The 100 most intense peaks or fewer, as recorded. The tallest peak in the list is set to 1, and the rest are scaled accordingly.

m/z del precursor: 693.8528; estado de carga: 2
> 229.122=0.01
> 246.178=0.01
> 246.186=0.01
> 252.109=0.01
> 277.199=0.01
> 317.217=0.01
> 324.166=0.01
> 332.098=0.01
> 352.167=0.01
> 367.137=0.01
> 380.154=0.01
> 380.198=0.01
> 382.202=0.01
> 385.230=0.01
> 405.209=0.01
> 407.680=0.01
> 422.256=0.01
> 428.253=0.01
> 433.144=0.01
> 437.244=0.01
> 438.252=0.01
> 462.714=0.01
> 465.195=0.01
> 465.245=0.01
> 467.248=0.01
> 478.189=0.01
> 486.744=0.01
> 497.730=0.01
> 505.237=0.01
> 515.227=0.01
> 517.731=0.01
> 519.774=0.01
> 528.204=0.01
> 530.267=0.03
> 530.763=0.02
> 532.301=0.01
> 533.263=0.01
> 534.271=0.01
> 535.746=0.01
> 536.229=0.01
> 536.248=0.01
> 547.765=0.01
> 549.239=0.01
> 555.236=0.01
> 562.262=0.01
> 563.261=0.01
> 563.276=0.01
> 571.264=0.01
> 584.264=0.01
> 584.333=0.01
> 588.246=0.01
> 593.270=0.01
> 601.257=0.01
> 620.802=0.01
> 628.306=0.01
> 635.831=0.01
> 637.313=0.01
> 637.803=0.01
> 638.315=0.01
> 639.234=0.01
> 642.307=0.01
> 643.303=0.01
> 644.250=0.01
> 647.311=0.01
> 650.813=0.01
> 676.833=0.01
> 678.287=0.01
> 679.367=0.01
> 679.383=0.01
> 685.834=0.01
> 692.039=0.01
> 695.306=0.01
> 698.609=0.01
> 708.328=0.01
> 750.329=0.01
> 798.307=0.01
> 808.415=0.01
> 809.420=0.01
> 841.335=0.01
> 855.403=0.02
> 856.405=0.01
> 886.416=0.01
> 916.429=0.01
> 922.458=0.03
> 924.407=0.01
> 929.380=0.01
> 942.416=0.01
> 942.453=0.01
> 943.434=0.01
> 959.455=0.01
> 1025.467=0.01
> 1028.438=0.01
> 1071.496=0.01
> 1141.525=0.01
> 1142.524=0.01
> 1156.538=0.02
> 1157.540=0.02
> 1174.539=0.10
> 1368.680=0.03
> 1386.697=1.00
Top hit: LVDHNEFSQAVK
Estimated probability: 0.99
Lower-ranked matches: none
Modifications: none | Elemental formula: C61H95N17O20 | Calculated mass: 1385.6939 Da | Precursor mass error: -2.1 ppm | Share of listed intensity explained: 79% | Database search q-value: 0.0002 | Cleavage: one end was not made by the enzyme
Annotation:
246.178  y2
317.217  y3
367.137  internal-DHN
428.253  y4-NH3
462.714  b8-H2O++
465.245  b4
478.189  internal-NEFS
530.267  y9++
530.763  y9++ iso1
532.301  y5
535.746  b9++
536.248  b9++ iso1
562.262  b5-NH3
571.264  b10++
620.802  b11++
628.306  y11-H2O++
637.313  y11++
679.367  y6
708.328  b6
808.415  y7
855.403  b7
856.405  b7 iso1
922.458  y8
924.407  b8-H2O
942.416  b8
1141.525  b10
1142.524  b10 iso1
1156.538  y10-H2O
1157.540  y10-H2O iso1
1174.539  y10
1386.697  parent

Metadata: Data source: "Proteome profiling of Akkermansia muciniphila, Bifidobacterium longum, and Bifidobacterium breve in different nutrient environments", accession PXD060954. Sample from Akkermansia muciniphila ATCC BAA-835. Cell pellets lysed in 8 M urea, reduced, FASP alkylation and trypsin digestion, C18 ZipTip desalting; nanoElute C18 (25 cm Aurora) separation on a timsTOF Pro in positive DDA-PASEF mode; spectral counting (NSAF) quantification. Sample details: strain: ATCC BAA-835; treatment: monoculture; medium: BHI base medium; material: cell pellet; time: 24 h. The digestion used trypsin. What were the spectra measured on? timsTOF Pro.